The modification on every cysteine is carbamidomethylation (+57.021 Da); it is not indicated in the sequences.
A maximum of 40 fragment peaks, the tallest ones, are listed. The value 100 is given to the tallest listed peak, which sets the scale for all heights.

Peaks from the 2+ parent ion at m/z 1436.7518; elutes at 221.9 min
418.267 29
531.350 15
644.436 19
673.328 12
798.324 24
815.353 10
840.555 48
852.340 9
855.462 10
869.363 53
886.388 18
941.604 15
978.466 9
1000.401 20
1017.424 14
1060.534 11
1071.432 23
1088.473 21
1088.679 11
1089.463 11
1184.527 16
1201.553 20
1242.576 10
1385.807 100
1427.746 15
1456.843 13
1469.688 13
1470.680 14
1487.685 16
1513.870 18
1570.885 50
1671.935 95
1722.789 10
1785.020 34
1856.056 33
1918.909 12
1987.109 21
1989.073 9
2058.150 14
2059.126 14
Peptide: QVEDTNQAMAITGGAPAEFTPVLLGITK
Conf.: highly likely
Alternatives: none
Chemical formula: C126H206N32O42S
Monoisotopic mass: 2871.4688 Da
Error: +7.0 ppm
Bond coverage: 15 of 27
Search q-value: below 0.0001
Order not fixed by the main ion series: Q1-Q7, P16-E18, P21-V22, G25-K28
Fragment annotation:
y4	418.267
y5	531.350
y6	644.436
y8	840.555
y9	941.604
y10	1088.679
y13	1385.807
y14	1456.843
y15	1513.870
y16	1570.885
y17	1671.935
y18	1785.020
y19	1856.056
y20	1987.109
y21	2058.150
b7	815.353
b8	886.388
b9	1017.424
b10	1088.473
b11	1201.553
b15	1487.685
b7-NH3	798.324
b8-NH3	869.363
b9-NH3	1000.401
b11-NH3	1184.527
precursor-H2O++	1427.746

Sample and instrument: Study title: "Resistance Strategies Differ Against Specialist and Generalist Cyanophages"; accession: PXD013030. Sample conditions: organism: Synechococcus; treatment: cyanophage infection. Peptides were generated by digestion with trypsin. The peptide ions were fragmented by HCD; the mass spectrometer was Q Exactive.